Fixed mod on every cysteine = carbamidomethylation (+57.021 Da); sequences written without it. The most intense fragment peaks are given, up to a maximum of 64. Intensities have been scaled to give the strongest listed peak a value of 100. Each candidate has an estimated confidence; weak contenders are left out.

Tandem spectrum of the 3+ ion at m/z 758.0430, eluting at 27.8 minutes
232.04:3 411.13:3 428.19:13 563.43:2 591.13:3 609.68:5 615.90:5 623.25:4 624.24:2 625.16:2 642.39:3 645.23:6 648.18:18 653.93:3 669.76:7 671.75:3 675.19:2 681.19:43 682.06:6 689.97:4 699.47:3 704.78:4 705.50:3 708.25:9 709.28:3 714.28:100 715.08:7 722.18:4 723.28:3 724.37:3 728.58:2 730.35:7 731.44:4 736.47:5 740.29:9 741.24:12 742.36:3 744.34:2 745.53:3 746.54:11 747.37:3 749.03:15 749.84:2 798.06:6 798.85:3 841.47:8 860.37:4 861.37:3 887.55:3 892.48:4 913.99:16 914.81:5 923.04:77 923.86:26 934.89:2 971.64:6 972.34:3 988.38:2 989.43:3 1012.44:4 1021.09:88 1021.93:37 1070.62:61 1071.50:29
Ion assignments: 232.04 (y2) | 428.19 (y4 or b4) | 591.13 (y5) | 648.18 (b18^3 or y18-H2O^3) | 681.19 (b19^3) | 699.47 (b6) | 714.28 (b20^3) | 730.35 (y14^2) | 798.06 (b15^2) | 841.47 (b16^2) | 913.99 (b17-H2O^2 or y17-H2O^2) | 923.04 (y17^2 or b17^2) | 1021.09 (b19^2) | 1070.62 (b20^2)
Peptide candidates: {"IAKDRDNHCGLATAASYPVVN": 0.99}
Mass error: +0.2 ppm
Explained intensity: 60%
Protein: Procathepsin L (Ctsl, P06797)
Protein positions: 314-334
Species: Mus musculus
Order taken from the database: I1-D6, H8-A15, Y17-V19

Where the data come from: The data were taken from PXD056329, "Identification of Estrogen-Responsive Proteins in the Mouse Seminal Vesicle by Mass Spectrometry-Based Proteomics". The sample is from Mus musculus. Seminal vesicles lysed in 8 M urea/ammonium bicarbonate, reduced, alkylated, trypsin digested; nanoLC (EASY-Spray PepMap C18, 2 h gradient) DDA on LTQ Orbitrap Velos Pro, CID MS/MS in ion trap; label-free quantification. Experimental condition: strain: CD-1; material: seminal vesicle; health: orchidectomized; treatment: vehicle (corn oil); time: 5 days daily injection, 24 h after last dose. Enzyme: trypsin. Spectra were acquired on LTQ Orbitrap Velos. Fragment masses are of low resolution, good to about 0.5 m/z.